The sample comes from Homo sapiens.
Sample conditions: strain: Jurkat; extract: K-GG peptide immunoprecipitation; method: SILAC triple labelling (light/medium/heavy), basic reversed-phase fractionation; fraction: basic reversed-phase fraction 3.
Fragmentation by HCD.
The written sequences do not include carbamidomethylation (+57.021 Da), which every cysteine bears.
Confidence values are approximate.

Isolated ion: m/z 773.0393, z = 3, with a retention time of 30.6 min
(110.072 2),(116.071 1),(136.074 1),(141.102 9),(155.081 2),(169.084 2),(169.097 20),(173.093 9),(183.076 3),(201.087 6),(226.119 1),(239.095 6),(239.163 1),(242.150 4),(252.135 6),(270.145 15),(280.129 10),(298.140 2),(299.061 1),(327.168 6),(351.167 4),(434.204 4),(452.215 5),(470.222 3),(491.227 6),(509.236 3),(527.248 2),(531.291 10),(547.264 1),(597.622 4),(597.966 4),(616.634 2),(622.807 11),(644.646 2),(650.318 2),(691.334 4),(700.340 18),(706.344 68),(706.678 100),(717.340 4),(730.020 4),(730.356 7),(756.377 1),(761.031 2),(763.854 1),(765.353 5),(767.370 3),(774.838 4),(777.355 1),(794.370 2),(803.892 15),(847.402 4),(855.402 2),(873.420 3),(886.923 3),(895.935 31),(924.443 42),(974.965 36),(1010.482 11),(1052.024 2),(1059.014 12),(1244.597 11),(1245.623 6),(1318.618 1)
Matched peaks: 1244.597 -> y11, 622.807 -> y11^2, 691.334 -> y12^2, 803.892 -> y14^2, 847.402 -> y15^2, 895.935 -> y16^2, 924.443 -> y17^2, 974.965 -> y18^2, 1010.482 -> y19^2, 1059.014 -> y20^2, 706.344 -> y20^3, 730.020 -> y21^3, 201.087 -> b2, 298.140 -> b3, 470.222 -> b5, 527.248 -> b6, 873.420 -> y8-17, 886.923 -> y16-18^2, 183.076 -> b2-18, 280.129 -> b3-18, 351.167 -> b4-18, 452.215 -> b5-18, 509.236 -> b6-18, 173.093 -> a2, 270.145 -> a3, 767.370 -> precursor-17^3, 110.072 -> imm(H), 706.678 -> y20^3 iso1, 730.356 -> y21^3 iso1
Likeliest peptide: EAPATGPSPQHPQ(+0.98)KMDGELGRL (confidence 90%)
Formula: C98H157N29O34S; Precursor mass error: -9.0 ppm; Observed mass: 2316.096 Da; Order taken from the database: P9-Q10, P12-L22